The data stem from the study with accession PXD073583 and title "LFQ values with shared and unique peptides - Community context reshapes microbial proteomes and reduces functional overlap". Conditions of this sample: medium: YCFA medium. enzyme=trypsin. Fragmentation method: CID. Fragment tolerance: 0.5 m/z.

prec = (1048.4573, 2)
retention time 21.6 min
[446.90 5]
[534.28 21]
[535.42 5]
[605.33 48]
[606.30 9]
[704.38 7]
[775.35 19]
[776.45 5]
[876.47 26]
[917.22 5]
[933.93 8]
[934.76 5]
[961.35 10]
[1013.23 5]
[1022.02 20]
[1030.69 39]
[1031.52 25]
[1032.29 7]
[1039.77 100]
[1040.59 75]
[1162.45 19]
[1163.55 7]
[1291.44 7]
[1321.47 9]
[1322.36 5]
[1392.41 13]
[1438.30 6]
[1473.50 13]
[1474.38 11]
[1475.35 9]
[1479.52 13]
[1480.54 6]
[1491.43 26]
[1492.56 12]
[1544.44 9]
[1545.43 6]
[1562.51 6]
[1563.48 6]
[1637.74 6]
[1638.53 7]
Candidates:
1) TGADNGTSTENSGEAVASNGEK - 99%
Elemental formula: C80H130N26O40
Calculated mass: 2094.8938 Da
Precursor error: +3.0 ppm
Intensity explained: 66%
Cleavages seen: 12 of 21
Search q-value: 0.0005
From protein: Multiple sugar transport system substrate-binding protein (SAMN02745229_02958, A0A1M6AGV5)
Position in protein: 30-51
Protein's organism: Butyrivibrio fibrisolvens
Order not fixed by the main ion series: T1-A3, G6-T7, S8-T9, N11-S12, G13-E14, N19-K22
Fragment assignments: {"446.90": "y4", "534.28": "y5", "535.42": "y5 iso1", "605.33": "y6", "606.30": "y6 iso1", "704.38": "y7", "775.35": "y8", "776.45": "y8 iso1", "876.47": "y18 2+", "917.22": "b10-NH3", "933.93": "y19 2+", "961.35": "y10", "1039.77": "prec-H2O 2+", "1162.45": "y12", "1163.55": "y12 iso1", "1291.44": "y13", "1321.47": "b14", "1322.36": "b14 iso1", "1392.41": "b15 or y14", "1473.50": "b16-H2O", "1474.38": "b16-H2O iso1", "1479.52": "y15", "1480.54": "y15 iso1", "1491.43": "b16", "1492.56": "b16 iso1", "1544.44": "b17-H2O", "1637.74": "y17"}